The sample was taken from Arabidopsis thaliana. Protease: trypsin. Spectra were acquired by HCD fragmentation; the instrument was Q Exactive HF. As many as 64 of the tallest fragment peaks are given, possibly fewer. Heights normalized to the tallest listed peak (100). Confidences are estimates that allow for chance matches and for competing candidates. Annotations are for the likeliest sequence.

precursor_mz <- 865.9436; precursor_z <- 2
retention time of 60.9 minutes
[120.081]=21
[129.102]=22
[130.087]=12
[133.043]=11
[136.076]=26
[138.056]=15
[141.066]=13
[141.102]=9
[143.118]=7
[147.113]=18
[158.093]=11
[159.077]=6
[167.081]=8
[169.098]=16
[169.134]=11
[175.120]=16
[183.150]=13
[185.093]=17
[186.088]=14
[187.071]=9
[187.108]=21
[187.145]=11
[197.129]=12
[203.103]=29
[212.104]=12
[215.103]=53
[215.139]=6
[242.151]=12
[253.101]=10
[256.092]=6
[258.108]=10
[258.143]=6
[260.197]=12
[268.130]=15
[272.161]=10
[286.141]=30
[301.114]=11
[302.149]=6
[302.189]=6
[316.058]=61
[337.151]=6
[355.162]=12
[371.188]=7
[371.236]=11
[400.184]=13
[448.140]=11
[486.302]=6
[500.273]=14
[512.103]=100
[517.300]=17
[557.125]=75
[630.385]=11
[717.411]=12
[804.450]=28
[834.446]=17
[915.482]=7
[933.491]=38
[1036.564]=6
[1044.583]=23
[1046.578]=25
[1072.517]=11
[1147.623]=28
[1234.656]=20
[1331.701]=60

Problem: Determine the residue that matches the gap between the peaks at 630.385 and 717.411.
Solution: They sit 87.026 apart, and that matches serine (S) (residue mass 87.032).

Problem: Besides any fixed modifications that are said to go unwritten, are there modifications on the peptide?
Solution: No modifications to list.

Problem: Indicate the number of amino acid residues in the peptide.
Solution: Number of residues: 16.

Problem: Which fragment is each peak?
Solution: 147.113 y1, 260.197 y2, 517.300 y4, 630.385 y5, 717.411 y6, 804.450 y7, 933.491 y8, 1046.578 y9, 1147.623 y10, 1234.656 y11, 1331.701 y12, 215.103 b2, 286.141 b3, 400.184 b4, 129.102 y1-18, 130.087 y1-17, 500.273 y4-17, 915.482 y8-18, 268.130 b3-18, 187.108 a2, 258.143 a3, 301.114 internal DAN

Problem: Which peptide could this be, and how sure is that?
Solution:
1. VDANPSTLESSLQELK (near certain, 99%)

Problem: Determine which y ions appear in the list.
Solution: y1, y2, y4, y5, y6, y7, y8, y9, y10, y11 and y12.